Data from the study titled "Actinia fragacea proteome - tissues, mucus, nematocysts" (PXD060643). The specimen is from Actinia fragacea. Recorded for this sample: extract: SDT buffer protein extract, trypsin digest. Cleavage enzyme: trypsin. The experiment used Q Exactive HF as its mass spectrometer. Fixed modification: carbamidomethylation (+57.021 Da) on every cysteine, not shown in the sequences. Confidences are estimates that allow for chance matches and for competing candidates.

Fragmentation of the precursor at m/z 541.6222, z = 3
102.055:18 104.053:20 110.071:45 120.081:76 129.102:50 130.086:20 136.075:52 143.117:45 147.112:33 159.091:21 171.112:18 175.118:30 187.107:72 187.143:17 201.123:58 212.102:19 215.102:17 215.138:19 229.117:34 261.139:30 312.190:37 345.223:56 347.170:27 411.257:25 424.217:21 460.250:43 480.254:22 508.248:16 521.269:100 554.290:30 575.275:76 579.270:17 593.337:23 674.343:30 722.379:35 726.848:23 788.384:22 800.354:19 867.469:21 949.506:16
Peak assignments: 575.275: y5, 345.223: y3, 110.071: Imm-H, 460.250: y4, 722.379: b6, 175.118: y1, 674.343: y6, 480.254: a4, 788.384: y7, 102.055: Imm-E, 949.506: b8, 508.248: b4
Peptide matches:
#1 IQEHLTLNVDDLGR (99%)
Mods: none
Molecular formula: C69H115N21O24
Calculated monoisotopic mass: 1621.8424 Da
Intensity explained: 30%
Bond coverage: 8 of 13
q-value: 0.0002
Protein: T-complex protein 1 subunit alpha (LOC116288248, A0A6P8H3E5)
Measured neutral mass: 1621.845 Da
Peptide ends: one end was not made by the enzyme